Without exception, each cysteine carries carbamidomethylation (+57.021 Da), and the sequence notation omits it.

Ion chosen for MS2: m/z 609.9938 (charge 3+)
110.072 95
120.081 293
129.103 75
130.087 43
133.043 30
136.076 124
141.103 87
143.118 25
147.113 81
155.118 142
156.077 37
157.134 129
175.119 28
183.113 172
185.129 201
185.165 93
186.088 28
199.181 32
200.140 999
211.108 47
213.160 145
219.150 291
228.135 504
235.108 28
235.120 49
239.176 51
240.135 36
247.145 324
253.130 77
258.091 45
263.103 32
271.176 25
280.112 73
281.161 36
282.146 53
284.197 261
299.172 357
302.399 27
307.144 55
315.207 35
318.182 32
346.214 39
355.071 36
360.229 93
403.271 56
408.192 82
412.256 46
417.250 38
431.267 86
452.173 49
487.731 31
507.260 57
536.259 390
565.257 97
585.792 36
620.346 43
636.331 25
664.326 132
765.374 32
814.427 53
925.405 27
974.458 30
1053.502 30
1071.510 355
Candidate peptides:
1. NIAIVFVPCGHLVTCK | 99%
Elemental formula: C82H134N22O21S2; Mass error: +3.3 ppm; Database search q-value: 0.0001; Taxon: Homo sapiens; Neutral mass: 1826.960 Da; Stretches of unproven order: N1-I2, V5-F6, G10-H11
Annotation:
ion	m/z
a2	200.140
b2	228.135
y9^2+	536.259
b3	299.172
y9	1071.510
int VF	247.145
imm. F	120.081
int VF-28	219.150
int AIV	284.197
int IA	185.129
int IV	213.160
int PCGHLV	664.326
int IA-28	157.134
int PCGHL	565.257
imm. H	110.072
int IVF	360.229
int IV-28	185.165
int AIVF	431.267
y3	408.192
y1	147.113
y1-18	129.103
y4	507.260
y2	307.144
y7	814.427
b3-17	282.146
int PCGH	452.173
b2-17	211.108
b4	412.256
int PC	258.091
y1-17	130.087
y5	620.346
int VFV	346.214
y10^2+	585.792
b3-18	281.161
y8^2+	487.731
imm. C(cam)	133.043
y9-18	1053.502
y8	974.458
a3	271.176

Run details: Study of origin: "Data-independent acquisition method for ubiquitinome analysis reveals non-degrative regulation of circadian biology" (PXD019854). The sample analysed here came from Homo sapiens. Proteins were proteolysed with trypsin. The measurements used Q Exactive as the mass spectrometer and HCD for fragmentation.